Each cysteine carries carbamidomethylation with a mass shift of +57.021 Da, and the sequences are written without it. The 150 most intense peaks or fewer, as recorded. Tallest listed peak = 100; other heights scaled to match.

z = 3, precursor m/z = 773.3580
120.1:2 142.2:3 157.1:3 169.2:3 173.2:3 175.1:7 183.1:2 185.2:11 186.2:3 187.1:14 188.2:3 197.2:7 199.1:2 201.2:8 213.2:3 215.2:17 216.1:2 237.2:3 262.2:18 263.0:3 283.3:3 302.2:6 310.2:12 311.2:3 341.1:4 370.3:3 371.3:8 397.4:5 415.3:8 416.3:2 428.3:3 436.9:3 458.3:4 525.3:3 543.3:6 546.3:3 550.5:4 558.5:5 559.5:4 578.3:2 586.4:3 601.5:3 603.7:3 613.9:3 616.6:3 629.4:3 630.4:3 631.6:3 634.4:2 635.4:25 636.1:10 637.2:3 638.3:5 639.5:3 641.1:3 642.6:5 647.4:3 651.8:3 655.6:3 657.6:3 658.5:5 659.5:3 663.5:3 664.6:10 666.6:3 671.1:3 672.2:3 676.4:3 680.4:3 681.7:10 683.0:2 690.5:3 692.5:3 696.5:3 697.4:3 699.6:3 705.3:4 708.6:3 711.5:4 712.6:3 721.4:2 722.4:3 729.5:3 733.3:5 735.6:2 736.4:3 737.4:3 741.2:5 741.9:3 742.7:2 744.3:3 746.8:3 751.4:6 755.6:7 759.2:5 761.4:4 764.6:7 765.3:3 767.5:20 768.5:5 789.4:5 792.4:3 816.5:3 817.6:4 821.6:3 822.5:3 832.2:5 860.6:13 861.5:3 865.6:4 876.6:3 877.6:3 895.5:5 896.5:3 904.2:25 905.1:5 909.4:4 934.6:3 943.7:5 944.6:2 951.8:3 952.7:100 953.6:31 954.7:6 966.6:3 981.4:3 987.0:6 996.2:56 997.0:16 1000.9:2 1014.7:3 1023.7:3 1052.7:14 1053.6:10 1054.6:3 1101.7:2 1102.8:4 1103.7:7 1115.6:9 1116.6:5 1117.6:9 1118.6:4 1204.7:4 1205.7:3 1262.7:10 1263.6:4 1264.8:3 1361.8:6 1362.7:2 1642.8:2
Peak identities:
* 175.1 = y1
* 187.1 = a2
* 215.2 = b2
* 262.2 = y2
* 310.2 = b3-H2O
* 415.3 = b4
* 416.3 = b4 isotope
* 635.4 = y17+++
* 638.3 = y5
* 664.6 = y18+++
* 681.7 = y11++
* 860.6 = y15++
* 895.5 = y7
* 896.5 = y7 isotope
* 904.2 = y16++
* 952.7 = y17++ or y8
* 996.2 = y18++
* 1052.7 = y19++
* 1115.6 = y9
* 1116.6 = y9 isotope
* 1262.7 = y10
* 1263.6 = y10 isotope
* 1361.8 = y11
* 1362.7 = y11 isotope
Ranking:
1. LTISPSGEGDVFYGKECTDSR	0.99
Elemental formula: C98H152N26O37S
Precursor mass error: -0.5 ppm
Matched intensity: 42%
Cleavages seen: 12 of 20
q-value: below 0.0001
Source protein: SAG-related sequence SRS34A (SRS34A, A0A125YIJ3)
Position in protein: 61-81
Protein's organism: Toxoplasma gondii
Precursor neutral mass: 2317.052 Da

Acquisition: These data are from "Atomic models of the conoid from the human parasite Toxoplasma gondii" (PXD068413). Sample organism: Toxoplasma gondii. The digesting enzyme was trypsin. The instrument in this experiment was Orbitrap Eclipse. Fragment tolerance: 0.5 m/z.